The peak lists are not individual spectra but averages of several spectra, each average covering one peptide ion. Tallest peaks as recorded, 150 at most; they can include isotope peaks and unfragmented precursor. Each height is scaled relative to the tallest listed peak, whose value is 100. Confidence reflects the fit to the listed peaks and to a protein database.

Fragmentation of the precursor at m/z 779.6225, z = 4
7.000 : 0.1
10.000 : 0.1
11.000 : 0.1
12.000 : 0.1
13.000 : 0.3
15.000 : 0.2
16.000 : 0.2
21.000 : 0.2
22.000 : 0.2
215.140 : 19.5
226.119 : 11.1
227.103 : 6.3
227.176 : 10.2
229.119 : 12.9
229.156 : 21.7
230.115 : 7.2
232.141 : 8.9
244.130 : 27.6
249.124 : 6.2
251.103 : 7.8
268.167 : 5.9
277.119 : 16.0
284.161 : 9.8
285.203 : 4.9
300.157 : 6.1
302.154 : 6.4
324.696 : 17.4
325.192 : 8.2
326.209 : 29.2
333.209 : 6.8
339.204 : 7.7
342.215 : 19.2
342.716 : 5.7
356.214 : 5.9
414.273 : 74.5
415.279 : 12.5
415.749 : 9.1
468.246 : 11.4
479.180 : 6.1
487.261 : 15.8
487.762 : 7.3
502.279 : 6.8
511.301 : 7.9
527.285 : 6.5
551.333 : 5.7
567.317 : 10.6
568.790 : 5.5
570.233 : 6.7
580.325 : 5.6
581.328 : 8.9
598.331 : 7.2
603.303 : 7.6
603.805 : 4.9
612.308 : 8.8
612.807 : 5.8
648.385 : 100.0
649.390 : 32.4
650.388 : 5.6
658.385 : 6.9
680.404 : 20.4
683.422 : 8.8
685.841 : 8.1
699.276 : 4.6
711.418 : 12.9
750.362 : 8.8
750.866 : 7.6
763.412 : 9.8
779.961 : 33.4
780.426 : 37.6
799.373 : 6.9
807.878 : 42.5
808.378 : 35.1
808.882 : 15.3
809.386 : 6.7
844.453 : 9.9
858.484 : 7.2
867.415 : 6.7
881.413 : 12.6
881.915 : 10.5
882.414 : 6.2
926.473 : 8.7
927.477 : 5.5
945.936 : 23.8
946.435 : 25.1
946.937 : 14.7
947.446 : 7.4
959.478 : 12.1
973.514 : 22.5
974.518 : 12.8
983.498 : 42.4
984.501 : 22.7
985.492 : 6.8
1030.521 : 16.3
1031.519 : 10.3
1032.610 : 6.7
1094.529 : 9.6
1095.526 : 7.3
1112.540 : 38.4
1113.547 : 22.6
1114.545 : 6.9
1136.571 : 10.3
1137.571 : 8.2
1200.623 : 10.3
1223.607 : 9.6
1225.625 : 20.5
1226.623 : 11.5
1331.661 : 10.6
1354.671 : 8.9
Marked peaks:
- int PE, 227.10
- int FE-28, 249.12
- int YS, 251.10
- int PGI, 268.17
- int FE, 277.12
- b2, 285.20
- int IEG, 300.16
- y6^2, 324.70
- y6^2 isotope, 325.19
- b6^2, 356.21
- y4, 414.27
- y4 isotope, 415.28
- int SFED, 479.18
- b8^2, 487.26
- b8^2 isotope, 487.76
- int PHPGI, 502.28
- b4, 511.30
- y5, 551.33
- b9^2, 568.79
- b5-18, 580.33
- b5, 598.33
- b10-18^2, 603.30
- b10-18^2 isotope, 603.81
- b10^2, 612.31
- b10^2 isotope, 612.81
- y6, 648.39
- y6 isotope, 649.39
- y6 2nd isotope, 650.39
- a6, 683.42
- b11^2, 685.84
- b6, 711.42
- b12^2, 750.36
- b12^2 isotope, 750.87
- y7, 763.41
- b13-17^2, 799.37
- b13^2, 807.88
- b13^2 isotope, 808.38
- b13^2 2nd isotope, 808.88
- b13^2 3rd isotope, 809.39
- b7, 858.48
- b14^2, 881.41
- b14^2 isotope, 881.92
- b14^2 2nd isotope, 882.41
- y8, 926.47
- y8 isotope, 927.48
- b15^2, 945.94
- b15^2 isotope, 946.44
- b15^2 2nd isotope, 946.94
- b15^2 3rd isotope, 947.45
- b8, 973.51
- b8 isotope, 974.52
- y9, 983.50
- y9 isotope, 984.50
- y9 2nd isotope, 985.49
- y10-18, 1094.53
- y10-18 isotope, 1095.53
- y10, 1112.54
- y10 isotope, 1113.55
- y10 2nd isotope, 1114.55
- b9, 1136.57
- b9 isotope, 1137.57
- b10, 1223.61
- y11, 1225.63
- y11 isotope, 1226.62
- y12, 1354.67
Match: RKPESIFDYSFEDFEIEGYDPHPGIK
Chance of being right: 99%
Elemental formula: C144H203N33O45 | Monoisotopic mass: 3114.4611 Da | Matched intensity: 68%

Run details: Species: Escherichia coli. For these spectra the fragmentation method was HCD.